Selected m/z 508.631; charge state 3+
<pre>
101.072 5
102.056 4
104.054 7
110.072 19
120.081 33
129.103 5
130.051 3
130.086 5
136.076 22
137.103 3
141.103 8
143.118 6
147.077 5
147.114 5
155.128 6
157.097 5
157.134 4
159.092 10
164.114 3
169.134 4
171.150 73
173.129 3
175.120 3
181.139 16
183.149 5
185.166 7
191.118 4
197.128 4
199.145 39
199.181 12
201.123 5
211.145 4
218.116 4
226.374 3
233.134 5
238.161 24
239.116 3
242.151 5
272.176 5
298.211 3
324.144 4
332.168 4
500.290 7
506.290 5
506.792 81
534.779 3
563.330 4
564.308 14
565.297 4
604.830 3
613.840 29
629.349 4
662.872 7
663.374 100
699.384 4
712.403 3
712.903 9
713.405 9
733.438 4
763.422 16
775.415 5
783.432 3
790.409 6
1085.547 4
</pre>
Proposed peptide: VVVVDSR(+6)PWLEGR(+6) (secure, 99%)
Monoisotopic mass: 1522.8659 Da
Backbone bonds with an ion: 8 of 12
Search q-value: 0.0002
Protein match: Translation initiation factor eIF2B subunit delta (EIF2B4, Q9UI10)
Organism: Homo sapiens
Neutral mass: 1522.871 Da
Marked peaks:
  102.056 Imm-E
  159.092 Imm-W
  164.114 y(1)-17
  171.150 a(2)
  181.139 y(1)
  199.145 b(2)
  238.161 y(2)
  298.211 b(3)
  506.792 y(8)^2+
  564.308 y(9)^2+
  604.830 y(10)-18^2+
  613.840 y(10)^2+
  663.374 y(11)^2+
  712.903 y(12)^2+
  713.405 y(12)^2+ isotope
  763.422 y(6)

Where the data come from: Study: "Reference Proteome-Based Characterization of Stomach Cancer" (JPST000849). Organism of origin: Homo sapiens. Conditions of this sample: strain: SNU-16; material: cells; health: stomach cancer; fraction: fraction 6. Proteins were cut into peptides with trypsin. Precursors were fragmented using HCD; instrument: Q Exactive.